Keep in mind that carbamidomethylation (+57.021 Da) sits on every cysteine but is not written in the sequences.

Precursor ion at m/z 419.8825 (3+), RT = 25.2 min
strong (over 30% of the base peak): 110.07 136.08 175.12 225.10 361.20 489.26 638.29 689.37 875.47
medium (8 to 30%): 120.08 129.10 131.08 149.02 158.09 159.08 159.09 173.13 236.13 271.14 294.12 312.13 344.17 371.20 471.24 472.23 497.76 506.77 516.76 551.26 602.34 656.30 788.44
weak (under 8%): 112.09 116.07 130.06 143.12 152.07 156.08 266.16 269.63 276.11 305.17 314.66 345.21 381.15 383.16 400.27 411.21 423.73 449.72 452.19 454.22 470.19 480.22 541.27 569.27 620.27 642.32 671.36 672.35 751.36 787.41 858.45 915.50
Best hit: ASSHSVSIQWR
ID confidence: 99%
Modified residues: none
Elemental formula: C54H84N18O17
Calculated monoisotopic mass: 1256.6262 Da
Mass error: -0.4 ppm
Explained intensity: 69%
Source protein: Receptor-type tyrosine-protein phosphatase beta (PTPRB, P23467)
Residues whose order the peaks leave open: A1-S2
Labelled peaks: 175.12 [y1], 361.20 [y2], 489.26 [y3], 602.34 [y4], 689.37 [y5], 788.44 [y6], 875.47 [y7], 506.77 [y8^2], 159.08 [b2], 383.16 [b4], 569.27 [b6], 656.30 [b7], 158.09 [y1-17], 344.17 [y2-17], 471.24 [y3-18], 472.23 [y3-17], 671.36 [y5-18], 858.45 [y7-17], 497.76 [y8-18^2], 452.19 [b5-18], 551.26 [b6-18], 638.29 [b7-18], 131.08 [a2], 541.27 [a6], 225.10 [internal-SH], 294.12 [internal-SSH-18], 312.13 [internal-SSH], 110.07 [imm H], 112.09 [imm R-17], 159.09 [imm W]

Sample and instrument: Organism of origin: Homo sapiens. The spectra were recorded with HCD fragmentation.